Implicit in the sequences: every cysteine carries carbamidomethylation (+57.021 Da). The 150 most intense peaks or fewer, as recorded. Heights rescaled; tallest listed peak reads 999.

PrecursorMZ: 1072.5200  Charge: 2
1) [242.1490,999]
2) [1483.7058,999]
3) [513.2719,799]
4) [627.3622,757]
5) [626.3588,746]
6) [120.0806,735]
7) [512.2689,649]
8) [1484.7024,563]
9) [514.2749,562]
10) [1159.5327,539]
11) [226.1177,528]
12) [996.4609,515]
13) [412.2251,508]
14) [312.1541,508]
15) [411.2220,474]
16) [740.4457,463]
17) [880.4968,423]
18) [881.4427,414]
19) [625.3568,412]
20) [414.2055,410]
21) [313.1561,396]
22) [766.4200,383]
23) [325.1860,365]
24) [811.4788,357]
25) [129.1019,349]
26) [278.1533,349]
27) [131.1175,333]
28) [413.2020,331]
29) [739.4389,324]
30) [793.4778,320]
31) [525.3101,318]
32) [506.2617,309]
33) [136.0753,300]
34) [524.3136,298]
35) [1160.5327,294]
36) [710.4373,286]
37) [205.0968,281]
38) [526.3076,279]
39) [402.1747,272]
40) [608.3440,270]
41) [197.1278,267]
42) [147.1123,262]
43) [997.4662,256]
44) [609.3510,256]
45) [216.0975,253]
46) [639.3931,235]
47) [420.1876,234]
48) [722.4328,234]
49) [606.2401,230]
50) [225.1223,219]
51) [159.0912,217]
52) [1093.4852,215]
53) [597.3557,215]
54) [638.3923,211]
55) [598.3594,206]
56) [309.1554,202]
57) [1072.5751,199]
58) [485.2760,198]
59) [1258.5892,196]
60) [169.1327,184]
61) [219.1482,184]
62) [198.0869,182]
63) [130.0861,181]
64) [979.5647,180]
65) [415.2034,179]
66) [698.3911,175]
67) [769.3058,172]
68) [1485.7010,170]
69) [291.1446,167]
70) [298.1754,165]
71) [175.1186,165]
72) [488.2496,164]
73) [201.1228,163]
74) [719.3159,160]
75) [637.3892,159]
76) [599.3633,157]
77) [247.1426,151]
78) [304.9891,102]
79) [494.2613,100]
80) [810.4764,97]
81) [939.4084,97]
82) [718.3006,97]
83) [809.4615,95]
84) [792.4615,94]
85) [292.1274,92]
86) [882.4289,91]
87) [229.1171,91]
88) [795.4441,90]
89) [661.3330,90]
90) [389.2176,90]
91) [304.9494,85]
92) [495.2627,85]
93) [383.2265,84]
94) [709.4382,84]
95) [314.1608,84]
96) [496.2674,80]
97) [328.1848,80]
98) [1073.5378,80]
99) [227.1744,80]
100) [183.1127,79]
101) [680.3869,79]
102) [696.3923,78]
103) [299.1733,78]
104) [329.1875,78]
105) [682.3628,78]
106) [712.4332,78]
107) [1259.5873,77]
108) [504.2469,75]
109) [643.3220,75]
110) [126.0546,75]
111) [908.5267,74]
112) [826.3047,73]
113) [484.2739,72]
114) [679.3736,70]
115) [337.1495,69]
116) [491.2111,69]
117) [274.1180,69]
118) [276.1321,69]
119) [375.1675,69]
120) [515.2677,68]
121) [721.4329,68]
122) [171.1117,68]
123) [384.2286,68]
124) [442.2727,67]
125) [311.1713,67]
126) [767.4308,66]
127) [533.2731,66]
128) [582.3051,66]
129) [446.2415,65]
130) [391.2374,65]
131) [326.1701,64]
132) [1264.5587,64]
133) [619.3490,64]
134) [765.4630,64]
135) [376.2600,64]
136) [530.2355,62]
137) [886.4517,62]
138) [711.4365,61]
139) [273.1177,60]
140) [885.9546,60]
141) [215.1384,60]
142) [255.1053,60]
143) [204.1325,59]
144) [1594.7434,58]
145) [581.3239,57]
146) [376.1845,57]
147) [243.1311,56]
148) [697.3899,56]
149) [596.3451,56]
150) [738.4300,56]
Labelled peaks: 242.15 -> b2; 1483.71 -> y12; 120.08 -> imm(F); 1484.70 -> y12 isotope; 1159.53 -> y9; 996.46 -> y8; 881.44 -> y7; 766.42 -> y6; 325.19 -> PQV internal; 129.10 -> y1-18; 278.15 -> y2; 506.26 -> y4; 136.08 -> imm(Y); 1160.53 -> y9 isotope; 147.11 -> y1; 997.47 -> y8 isotope; 420.19 -> QFGS internal; 225.12 -> b2-17; 1258.59 -> y10; 130.09 -> y1-17; 1485.70 -> y12 2nd isotope; 488.25 -> y4-18; 718.30 -> PQVYN(deam)D internal; 292.13 -> FGS internal; 661.33 -> b6; 389.22 -> b3; 1259.59 -> y10 isotope; 643.32 -> b6-18; 491.21 -> N(deam)DFL internal; 274.12 -> FGS-18 internal; 515.27 -> b5-18; 533.27 -> b5; 446.24 -> b4; 391.24 -> y3; 619.35 -> y5; 273.12 -> GSQ internal; 1594.74 -> y13-17; 376.18 -> DFL internal
Shortlist: {"LQFGSQPQVYN(deam)DFLDIMK": 0.98}
Modified residues: deamidation on N11
Chemical formula: C98H146N22O30S
Calculated monoisotopic mass: 2143.0296 Da
Precursor mass error: -1.9 ppm
Intensity explained: 32%
Protein's organism: Mus musculus

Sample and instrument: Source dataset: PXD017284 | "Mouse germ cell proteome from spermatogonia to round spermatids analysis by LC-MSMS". The sample was prepared from Mus musculus. The proteins underwent trypsin digestion. The mass spectrometer used was Q Exactive HF, with HCD as the fragmentation method.